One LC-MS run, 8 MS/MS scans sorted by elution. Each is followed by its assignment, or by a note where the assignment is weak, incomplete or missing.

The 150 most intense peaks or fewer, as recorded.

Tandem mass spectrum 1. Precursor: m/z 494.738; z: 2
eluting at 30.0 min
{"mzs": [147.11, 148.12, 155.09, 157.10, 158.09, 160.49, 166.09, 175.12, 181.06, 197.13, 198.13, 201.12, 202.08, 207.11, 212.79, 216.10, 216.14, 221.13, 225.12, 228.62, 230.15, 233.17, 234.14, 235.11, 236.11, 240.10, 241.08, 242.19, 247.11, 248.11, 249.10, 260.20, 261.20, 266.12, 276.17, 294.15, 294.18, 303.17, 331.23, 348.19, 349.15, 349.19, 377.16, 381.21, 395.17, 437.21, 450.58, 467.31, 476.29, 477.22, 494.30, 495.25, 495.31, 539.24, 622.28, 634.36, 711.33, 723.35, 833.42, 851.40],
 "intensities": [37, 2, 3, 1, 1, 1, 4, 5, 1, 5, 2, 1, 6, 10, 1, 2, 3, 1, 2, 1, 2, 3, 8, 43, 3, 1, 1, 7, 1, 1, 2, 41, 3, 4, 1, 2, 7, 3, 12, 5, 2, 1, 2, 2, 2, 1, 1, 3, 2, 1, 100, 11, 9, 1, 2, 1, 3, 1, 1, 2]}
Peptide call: HQC[Carbamidomethyl]ITAMK [medium, 80%]
Fragment matches:
y1	147.11
b2	266.12
y1 isotope	148.12
b2-NH3	249.10
y7	851.40
y6	723.35
b4	539.24

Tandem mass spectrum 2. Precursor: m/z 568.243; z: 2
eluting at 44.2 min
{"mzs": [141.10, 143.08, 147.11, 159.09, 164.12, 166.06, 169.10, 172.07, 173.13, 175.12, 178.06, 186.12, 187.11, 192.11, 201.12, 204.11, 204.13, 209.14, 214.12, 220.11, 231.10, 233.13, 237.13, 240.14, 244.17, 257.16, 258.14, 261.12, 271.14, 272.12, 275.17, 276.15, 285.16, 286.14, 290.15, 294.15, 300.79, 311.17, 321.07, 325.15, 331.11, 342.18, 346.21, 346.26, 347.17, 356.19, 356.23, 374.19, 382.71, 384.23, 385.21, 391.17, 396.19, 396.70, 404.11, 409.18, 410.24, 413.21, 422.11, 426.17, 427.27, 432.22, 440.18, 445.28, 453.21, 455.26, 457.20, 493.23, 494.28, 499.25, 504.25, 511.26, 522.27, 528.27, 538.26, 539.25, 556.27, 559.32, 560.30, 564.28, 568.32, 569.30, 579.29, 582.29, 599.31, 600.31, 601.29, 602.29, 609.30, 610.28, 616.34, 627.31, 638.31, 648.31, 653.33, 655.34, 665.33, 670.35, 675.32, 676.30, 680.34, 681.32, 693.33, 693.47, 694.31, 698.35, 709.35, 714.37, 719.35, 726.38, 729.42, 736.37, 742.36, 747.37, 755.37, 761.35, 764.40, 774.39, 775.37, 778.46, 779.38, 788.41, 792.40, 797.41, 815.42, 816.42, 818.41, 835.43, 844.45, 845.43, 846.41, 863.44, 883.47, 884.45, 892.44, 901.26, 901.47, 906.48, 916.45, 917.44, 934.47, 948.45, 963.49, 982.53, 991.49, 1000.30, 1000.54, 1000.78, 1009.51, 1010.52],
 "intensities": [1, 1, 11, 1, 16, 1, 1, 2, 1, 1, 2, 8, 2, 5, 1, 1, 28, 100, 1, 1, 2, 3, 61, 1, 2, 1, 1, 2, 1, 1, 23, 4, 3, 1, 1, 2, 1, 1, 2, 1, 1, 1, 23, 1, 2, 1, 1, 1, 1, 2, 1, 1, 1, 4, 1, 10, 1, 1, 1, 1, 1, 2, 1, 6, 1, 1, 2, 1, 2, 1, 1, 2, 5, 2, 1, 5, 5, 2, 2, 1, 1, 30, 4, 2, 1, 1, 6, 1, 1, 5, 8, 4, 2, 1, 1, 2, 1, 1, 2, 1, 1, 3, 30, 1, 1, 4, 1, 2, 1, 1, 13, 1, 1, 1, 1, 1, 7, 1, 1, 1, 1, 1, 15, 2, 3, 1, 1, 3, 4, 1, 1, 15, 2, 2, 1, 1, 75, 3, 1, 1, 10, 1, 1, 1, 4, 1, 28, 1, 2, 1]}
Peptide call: unidentified

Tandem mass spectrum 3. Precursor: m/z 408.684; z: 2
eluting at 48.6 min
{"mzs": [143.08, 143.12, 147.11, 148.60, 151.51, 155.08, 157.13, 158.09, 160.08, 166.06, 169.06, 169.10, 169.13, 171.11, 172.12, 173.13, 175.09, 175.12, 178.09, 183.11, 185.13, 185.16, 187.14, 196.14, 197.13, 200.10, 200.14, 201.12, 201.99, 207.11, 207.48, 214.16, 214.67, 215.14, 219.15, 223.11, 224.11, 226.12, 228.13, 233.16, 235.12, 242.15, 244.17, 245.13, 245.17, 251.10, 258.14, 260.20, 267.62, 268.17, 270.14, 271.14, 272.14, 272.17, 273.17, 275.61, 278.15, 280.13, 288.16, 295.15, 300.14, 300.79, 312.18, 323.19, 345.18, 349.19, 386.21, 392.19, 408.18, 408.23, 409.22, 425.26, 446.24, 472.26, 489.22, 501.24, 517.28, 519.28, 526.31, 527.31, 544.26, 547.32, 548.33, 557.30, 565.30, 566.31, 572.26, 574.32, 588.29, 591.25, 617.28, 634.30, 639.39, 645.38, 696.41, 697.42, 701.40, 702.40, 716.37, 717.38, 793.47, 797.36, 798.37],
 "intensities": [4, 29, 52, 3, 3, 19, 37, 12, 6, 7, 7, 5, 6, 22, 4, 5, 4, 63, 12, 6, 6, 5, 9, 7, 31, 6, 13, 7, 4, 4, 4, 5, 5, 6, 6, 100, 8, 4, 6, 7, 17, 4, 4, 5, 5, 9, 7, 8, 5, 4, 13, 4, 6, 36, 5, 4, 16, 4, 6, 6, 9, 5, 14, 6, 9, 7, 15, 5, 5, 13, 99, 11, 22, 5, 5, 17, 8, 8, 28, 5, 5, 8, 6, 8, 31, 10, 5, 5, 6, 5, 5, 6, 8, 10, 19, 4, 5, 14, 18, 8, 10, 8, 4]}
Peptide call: [Gln->pyro-Glu]-QGFDNPR [medium, 70%]
Fragment matches:
y1	175.12
y2	272.17
y4	501.24
y3	386.21
y1-NH3	158.09
b2	169.06
y2 isotope	273.17

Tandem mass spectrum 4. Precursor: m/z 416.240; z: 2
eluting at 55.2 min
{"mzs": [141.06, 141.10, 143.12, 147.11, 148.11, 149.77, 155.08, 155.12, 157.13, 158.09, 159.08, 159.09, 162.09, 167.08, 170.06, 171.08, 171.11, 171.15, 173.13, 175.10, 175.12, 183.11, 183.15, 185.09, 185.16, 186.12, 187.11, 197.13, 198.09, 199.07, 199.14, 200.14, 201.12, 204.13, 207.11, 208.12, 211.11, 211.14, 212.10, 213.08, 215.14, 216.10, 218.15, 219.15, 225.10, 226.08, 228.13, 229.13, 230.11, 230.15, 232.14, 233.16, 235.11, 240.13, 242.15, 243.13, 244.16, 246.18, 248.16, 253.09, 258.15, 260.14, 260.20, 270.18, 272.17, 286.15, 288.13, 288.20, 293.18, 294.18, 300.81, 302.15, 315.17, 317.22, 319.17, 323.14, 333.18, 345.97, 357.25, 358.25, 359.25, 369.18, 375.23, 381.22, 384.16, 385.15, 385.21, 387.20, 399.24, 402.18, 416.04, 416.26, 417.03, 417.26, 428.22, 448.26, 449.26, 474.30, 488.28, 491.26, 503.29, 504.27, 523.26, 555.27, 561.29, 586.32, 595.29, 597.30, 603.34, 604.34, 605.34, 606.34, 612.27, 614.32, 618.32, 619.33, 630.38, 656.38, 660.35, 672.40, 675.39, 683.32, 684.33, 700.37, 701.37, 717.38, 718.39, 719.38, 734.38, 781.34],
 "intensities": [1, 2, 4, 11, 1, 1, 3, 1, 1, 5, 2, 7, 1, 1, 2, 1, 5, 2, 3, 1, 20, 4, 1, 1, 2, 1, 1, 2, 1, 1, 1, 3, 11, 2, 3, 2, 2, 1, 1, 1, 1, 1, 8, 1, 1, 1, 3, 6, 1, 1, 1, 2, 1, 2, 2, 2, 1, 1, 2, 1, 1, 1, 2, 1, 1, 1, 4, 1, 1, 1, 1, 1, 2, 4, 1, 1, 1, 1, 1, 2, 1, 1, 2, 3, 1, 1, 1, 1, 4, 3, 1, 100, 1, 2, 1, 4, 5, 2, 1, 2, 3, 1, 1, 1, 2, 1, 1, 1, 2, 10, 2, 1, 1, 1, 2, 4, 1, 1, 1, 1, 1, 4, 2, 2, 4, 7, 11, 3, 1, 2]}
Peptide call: INTWVAK [fairly high, 95%]
Stretches of unproven order: W4-V5
Fragment matches:
y6	718.39
y1	147.11
y2-NH3	201.12
y5	604.34
y2	218.15
Imm-W	159.09
y6-NH3	701.37
internal NTW	402.18
b2	228.13
a2	200.14
y4	503.29
y6-H2O	700.37
b2-NH3	211.11
y5 isotope	605.34
b5-NH3	597.30
internal TWV	387.20
y5 2nd isotope	606.34
y2 isotope	219.15
y1 isotope	148.11

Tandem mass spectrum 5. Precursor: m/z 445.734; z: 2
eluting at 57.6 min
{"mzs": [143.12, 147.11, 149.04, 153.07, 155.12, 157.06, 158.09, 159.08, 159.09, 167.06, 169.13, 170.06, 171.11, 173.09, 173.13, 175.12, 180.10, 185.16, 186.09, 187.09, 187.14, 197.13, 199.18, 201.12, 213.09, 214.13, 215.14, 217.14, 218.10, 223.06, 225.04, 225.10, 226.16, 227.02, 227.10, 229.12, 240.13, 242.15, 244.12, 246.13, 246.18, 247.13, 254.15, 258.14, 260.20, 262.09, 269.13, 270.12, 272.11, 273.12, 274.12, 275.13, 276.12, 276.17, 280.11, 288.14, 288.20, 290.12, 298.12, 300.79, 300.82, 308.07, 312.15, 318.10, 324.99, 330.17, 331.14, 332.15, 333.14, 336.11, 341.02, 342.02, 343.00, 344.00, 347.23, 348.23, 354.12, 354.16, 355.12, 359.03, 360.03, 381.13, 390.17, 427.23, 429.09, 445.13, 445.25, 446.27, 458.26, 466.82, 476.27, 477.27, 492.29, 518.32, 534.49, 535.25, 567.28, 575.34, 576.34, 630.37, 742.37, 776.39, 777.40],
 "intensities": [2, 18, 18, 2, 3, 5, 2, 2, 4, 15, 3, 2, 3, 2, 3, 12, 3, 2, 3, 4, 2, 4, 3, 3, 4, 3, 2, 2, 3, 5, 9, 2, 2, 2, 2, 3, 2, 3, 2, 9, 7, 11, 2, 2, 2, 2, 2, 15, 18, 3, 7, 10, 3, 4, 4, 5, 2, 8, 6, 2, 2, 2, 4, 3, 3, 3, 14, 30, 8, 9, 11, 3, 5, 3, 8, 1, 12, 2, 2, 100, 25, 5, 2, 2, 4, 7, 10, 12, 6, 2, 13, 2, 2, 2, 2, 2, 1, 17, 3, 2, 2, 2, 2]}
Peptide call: EWVETVK [fairly high, 85%]
Source protein: Nicotinamide-nucleotide adenylyltransferase (Nmnat1, A0A8I6ANE3)
Stretches of unproven order: E1-W2
Fragment matches:
y1	147.11
y5	575.34
y4	476.27
y3	347.23
y2	246.18
y4-H2O	458.26
b2-H2O	298.12
a2	288.14
Imm-W	159.09
y5 isotope	576.34
y4 isotope	477.27
y3 isotope	348.23

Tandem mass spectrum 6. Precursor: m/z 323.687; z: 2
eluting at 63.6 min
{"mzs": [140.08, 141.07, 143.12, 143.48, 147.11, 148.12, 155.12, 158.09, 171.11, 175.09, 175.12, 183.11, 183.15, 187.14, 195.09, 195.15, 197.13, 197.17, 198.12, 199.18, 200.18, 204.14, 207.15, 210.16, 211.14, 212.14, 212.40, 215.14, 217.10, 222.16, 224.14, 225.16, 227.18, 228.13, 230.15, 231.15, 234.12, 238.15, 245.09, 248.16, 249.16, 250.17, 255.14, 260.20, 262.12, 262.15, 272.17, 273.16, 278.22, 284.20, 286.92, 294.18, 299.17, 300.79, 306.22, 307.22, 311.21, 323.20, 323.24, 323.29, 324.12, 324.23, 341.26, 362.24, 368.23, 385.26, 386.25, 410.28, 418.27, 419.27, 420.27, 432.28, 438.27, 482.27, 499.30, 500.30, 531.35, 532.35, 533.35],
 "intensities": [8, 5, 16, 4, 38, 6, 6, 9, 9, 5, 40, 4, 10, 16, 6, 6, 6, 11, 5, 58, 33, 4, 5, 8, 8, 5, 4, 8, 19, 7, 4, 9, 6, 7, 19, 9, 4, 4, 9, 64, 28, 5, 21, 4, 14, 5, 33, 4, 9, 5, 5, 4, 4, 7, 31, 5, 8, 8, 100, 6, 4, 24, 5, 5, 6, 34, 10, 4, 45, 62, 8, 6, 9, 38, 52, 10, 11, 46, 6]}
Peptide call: no reliable match

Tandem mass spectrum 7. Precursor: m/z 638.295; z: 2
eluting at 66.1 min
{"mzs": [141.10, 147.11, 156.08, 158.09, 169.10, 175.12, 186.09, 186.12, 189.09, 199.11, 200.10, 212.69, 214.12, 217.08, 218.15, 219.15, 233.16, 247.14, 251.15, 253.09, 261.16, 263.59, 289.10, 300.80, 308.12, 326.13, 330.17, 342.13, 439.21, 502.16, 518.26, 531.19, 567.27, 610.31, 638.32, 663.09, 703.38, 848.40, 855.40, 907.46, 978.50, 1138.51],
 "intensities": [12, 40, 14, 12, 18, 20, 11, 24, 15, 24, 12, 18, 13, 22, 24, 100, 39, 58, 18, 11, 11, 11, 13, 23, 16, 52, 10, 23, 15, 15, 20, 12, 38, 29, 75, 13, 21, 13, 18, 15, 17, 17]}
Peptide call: no peptide assigned

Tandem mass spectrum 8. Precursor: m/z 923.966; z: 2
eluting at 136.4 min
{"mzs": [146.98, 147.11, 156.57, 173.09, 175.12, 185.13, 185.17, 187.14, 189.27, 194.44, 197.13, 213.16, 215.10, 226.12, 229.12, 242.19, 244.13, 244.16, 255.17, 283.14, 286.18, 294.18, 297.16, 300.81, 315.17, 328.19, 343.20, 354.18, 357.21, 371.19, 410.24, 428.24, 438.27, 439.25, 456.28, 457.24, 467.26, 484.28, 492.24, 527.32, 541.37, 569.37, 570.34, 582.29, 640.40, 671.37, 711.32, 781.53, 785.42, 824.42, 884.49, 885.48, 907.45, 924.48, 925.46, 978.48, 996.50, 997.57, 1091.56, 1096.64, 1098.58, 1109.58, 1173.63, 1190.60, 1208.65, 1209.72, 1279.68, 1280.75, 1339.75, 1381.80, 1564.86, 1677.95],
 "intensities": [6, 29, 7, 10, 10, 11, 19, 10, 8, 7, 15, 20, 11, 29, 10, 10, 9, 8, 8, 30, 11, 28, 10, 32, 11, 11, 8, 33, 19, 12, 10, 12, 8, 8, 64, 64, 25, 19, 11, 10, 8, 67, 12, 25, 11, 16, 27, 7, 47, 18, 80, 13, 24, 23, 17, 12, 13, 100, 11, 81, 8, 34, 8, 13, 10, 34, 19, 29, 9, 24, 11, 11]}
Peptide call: unknown

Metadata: The sample comes from Rattus norvegicus. Sample conditions: strain: Sprague-Dawley; material: liver; treatment: none (standard diet alone); dose: 0 mg/kg body weight; medium: standard diet; time: 12 weeks. Cleaved with trypsin. How were the spectra acquired? On Q Exactive, using HCD.